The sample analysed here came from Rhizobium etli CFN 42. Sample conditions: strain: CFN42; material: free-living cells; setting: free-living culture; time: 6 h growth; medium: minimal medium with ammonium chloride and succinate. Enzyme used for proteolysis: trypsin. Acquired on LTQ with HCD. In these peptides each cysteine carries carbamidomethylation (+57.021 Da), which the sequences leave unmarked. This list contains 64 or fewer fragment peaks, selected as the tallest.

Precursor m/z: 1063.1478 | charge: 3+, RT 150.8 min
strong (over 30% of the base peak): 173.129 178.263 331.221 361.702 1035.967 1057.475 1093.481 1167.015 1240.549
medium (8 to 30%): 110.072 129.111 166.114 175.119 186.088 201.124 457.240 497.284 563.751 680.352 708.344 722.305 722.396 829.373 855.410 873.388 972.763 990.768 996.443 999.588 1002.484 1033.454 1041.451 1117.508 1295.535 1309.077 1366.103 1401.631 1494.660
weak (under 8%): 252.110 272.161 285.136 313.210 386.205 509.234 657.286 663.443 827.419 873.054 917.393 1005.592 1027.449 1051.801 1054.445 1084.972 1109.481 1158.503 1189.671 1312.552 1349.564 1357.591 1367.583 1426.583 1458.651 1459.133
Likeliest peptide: TVANANHFFN[Deamidated]GQVETLMGECEDYLDRR
Confidence: very strong
Mods: deamidation on N10 | Formula: C135H203N39O47S2 | Calculated mass: 3186.4135 Da | Cleavages seen: 16 of 26 | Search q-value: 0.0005 | Protein match: Alpha/beta hydrolase protein (RHE_CH02255, Q2K801) | Residues whose order the peaks leave open: T1-V2, G11-E14, T15-L16, G18-E19, C20-D22, Y23-D25
Assignments: 175.12 [y1]; 331.22 [y2]; 166.11 [y2^2+]; 722.40 [y5]; 361.70 [y5^2+]; 563.75 [y8^2+]; 1312.55 [y10]; 722.31 [y11^2+]; 829.37 [y13^2+]; 1035.97 [y17^2+]; 1093.48 [y18^2+]; 1167.02 [y19^2+]; 1240.55 [y20^2+]; 1309.08 [y21^2+]; 1366.10 [y22^2+]; 1458.65 [y24^2+]; 972.76 [y24^3+]; 996.44 [y25^3+]; 201.12 [b2]; 272.16 [b3]; 386.21 [b4]; 457.24 [b5]; 708.34 [b7]; 855.41 [b8]; 1002.48 [b9]; 1117.51 [b10]; 313.21 [y2-H2O]; 1109.48 [y8-NH3]; 1295.54 [y10-NH3]; 1426.58 [y11-NH3]; 1027.45 [y17-NH3^2+]; 1084.97 [y18-NH3^2+]; 1158.50 [y19-NH3^2+]; 1357.59 [y22-NH3^2+]; 173.13 [a2]; 680.35 [a7]; 827.42 [a8]; 1057.48 [precursor-NH3^3+]; 186.09 [internal AN]; 252.11 [internal NH]; 285.14 [internal HF]; 110.07 [Imm-H]